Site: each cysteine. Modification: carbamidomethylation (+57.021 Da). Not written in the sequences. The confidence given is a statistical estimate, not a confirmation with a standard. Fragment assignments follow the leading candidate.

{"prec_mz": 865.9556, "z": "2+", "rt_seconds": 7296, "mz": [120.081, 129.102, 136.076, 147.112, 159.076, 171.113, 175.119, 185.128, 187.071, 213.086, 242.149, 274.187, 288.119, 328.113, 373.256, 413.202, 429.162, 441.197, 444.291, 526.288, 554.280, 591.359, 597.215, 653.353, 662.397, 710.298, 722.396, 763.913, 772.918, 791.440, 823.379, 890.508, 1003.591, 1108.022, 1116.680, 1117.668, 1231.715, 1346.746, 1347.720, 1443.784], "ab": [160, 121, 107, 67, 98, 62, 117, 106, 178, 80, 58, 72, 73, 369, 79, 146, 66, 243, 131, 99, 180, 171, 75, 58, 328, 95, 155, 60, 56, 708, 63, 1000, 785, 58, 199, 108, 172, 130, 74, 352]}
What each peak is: y1 = 175.119 | y2 = 274.187 | y3 = 373.256 | y4 = 444.291 | y5 = 591.359 | y6 = 662.397 | y7 = 791.440 | y8 = 890.508 | y9 = 1003.591 | y10 = 1116.680 | y13 = 1443.784 | y13++ = 722.396 | y14++ = 772.918 | b2 = 187.071 | b3 = 288.119 | y14-H2O++ = 763.913 | b6-H2O = 597.215 | b7-H2O = 710.298 | b8-H2O = 823.379 | a2 = 159.076 | AV internal = 171.113 | PD internal = 213.086 | PDD internal = 328.113 | TPDD internal = 429.162 | PDDL internal = 441.197 | PDDLL internal = 554.280 | PDDLLV internal = 653.353 | immonium F = 120.081
Best hit: GETPDDLLVEAFAVVR, probability 99%
Chemical formula: C77H123N19O26; Mass error: +4.6 ppm; Explained intensity: 83%; Cleavages seen: 12 of 15; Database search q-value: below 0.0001; Protein's organism: Bacillus atrophaeus; Observed mass: 1729.897 Da; Stretches of unproven order: G1-E2, P4-D6

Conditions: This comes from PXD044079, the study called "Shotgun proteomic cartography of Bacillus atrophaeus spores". Organism(s): Bacillus atrophaeus ATCC 9372. Sample details: strain: ATCC 9372; material: spores; extract: SDS-PAGE single band, trypsin digest. The protease used was trypsin. Measurements were performed with Q Exactive HF as the instrument.